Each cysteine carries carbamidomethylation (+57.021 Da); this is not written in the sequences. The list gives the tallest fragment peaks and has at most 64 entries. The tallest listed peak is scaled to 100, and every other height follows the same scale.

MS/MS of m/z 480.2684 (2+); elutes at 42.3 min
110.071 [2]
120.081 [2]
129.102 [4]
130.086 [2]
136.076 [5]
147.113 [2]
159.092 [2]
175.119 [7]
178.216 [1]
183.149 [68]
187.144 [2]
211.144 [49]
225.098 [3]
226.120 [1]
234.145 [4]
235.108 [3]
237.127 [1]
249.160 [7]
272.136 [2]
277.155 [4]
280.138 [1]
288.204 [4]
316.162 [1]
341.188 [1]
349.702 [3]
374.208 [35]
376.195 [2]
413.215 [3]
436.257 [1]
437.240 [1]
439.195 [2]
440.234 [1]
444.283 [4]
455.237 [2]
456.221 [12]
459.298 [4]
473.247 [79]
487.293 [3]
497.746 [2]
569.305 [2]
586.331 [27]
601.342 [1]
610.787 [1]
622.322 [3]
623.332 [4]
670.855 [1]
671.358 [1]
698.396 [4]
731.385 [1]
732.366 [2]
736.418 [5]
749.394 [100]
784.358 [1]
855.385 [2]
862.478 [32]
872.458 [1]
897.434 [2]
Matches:
* PLYIPSNR, 99%
Calculated mass: 958.5236 Da | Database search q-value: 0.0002 | Species: Homo sapiens | Neutral mass: 958.522 Da | Order not fixed by the main ion series: S6-N7
Matched peaks: 175.119 y1, 376.195 y3, 473.247 y4, 237.127 y4^2, 586.331 y5, 749.394 y6, 862.478 y7, 211.144 b2, 374.208 b3, 487.293 b4, 272.136 y2-17, 455.237 y4-18, 456.221 y4-17, 569.305 y5-17, 731.385 y6-18, 732.366 y6-17, 183.149 a2, 459.298 a4, 249.160 internal LY-28, 277.155 internal LY, 136.076 immonium Y

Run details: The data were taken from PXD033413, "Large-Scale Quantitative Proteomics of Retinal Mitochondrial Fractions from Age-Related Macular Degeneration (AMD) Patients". The sample analysed here came from Homo sapiens. Conditions of this sample: material: retinal pigment epithelium, organelle-enriched fraction; clinical group: no AMD (Minnesota Grading System stage 1). Digestion protease: trypsin. MS used: Orbitrap Fusion Lumos.